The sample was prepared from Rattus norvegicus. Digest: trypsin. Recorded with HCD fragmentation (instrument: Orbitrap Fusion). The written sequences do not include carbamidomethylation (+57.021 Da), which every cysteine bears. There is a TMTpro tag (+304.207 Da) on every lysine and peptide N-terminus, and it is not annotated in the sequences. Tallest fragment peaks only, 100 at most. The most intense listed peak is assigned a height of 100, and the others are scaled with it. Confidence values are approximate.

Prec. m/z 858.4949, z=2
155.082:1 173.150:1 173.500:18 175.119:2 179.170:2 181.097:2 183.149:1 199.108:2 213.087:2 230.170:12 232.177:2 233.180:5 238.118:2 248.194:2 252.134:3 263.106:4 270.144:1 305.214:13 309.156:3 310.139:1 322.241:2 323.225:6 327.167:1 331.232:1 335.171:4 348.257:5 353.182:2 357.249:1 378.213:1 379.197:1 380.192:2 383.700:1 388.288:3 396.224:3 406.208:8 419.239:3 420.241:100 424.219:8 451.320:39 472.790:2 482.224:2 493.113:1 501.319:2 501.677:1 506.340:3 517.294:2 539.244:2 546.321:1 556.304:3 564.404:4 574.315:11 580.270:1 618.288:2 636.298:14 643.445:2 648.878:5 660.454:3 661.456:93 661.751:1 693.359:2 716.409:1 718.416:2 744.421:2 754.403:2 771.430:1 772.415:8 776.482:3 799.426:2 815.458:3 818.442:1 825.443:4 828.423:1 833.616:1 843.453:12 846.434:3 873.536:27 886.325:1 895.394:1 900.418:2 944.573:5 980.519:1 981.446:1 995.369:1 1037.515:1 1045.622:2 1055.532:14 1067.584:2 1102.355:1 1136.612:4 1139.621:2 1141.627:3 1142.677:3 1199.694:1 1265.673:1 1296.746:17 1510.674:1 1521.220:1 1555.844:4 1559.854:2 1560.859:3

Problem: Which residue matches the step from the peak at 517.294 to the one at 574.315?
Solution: Observed 57.021, residue mass 57.021, matched to glycine (G).

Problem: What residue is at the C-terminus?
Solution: Lysine, symbol K.

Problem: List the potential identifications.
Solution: DPGPTAPDPLK
Estimated confidence: 99%
Close rivals: nothing close

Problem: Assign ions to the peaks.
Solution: internal-PG at 155.08, internal-PT-H2O at 181.10, internal-PT at 199.11, internal-PD at 213.09, internal-PGP at 252.13, internal-PTA at 270.14, intact tag at 305.21, internal-PDP at 310.14, internal-GPTA at 327.17, internal-PGPT at 353.18, b1 at 420.24, internal-PGPTA at 424.22, y1 at 451.32, y6^2+ at 472.79, internal-PTAPD at 482.22, b2 at 517.29, a3 at 546.32, b3-H2O at 556.30, y2 at 564.40, b3 at 574.32, y3-H2O at 643.45, y10^2+ at 648.88, y3 at 661.46, a5 at 744.42, b5-H2O at 754.40, b5 at 772.42, y4 at 776.48, a6 at 815.46, b6-H2O at 825.44, b6 at 843.45, y5 at 873.54, y6 at 944.57, b8-H2O at 1037.52, y7 at 1045.62, b8 at 1055.53, y8 at 1142.68, y9 at 1199.69, b10 at 1265.67, y10 at 1296.75

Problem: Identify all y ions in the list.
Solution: y1, y2, y3, y4, y5, y6, y7, y8, y9 and y10.